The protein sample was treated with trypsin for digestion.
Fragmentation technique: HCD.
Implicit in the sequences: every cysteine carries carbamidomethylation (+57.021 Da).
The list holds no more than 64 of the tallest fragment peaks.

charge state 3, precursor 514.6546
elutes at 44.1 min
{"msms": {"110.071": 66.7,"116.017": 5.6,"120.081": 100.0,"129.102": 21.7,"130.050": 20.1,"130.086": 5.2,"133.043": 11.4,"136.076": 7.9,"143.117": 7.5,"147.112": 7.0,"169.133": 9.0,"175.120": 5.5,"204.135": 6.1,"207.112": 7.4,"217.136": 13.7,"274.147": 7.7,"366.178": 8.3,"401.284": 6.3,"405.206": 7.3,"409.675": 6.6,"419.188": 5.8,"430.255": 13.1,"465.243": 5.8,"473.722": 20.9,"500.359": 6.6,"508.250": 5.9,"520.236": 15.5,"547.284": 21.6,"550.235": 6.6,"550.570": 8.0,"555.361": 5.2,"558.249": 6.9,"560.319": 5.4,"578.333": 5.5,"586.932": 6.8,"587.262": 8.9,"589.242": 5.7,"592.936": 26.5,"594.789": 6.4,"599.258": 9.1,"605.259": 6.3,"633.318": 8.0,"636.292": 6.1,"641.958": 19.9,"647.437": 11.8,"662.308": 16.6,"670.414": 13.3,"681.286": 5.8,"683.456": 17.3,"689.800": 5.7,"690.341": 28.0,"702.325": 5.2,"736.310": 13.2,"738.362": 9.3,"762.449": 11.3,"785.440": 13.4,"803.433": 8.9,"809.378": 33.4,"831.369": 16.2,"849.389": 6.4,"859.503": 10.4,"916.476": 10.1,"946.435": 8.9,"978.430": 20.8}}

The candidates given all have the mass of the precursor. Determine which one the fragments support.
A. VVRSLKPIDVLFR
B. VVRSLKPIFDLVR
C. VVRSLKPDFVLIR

Best fit: C
Match counts for b and y ions: 6 for A, 6 for B and 8 for C.

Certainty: secure, 99%
Fragment annotation:
120.081  imm(F)
175.120  y1
401.284  y3
430.255  y7++
500.359  y4
555.361  b5
683.456  b6
762.449  y6
859.503  y7